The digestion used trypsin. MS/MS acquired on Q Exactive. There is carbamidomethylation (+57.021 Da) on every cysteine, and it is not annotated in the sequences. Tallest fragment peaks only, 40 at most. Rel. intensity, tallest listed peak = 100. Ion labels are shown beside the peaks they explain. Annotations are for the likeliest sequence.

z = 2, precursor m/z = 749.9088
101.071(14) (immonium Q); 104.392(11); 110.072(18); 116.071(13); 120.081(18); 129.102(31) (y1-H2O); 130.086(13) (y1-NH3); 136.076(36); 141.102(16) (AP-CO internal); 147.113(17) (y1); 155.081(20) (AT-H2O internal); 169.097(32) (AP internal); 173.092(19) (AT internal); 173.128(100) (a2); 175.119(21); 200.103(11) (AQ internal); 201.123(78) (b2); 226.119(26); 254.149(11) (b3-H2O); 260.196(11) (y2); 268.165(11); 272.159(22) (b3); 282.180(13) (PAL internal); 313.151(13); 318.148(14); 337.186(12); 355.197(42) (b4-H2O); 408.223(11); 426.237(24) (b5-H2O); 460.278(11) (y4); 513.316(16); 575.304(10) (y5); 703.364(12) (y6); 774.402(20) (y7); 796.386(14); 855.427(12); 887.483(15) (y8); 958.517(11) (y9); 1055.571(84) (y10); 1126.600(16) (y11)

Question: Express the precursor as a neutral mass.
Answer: (m/z − 1.00728) × 2 = 1497.803 Da.

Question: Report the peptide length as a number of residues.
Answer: The peptide is 15 residues long.

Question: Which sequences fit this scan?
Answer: SIATAPALAQDAELK
Posterior probability: 0.99

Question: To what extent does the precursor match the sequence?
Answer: The m/z calculates to 749.9092, so the error is -0.6 ppm.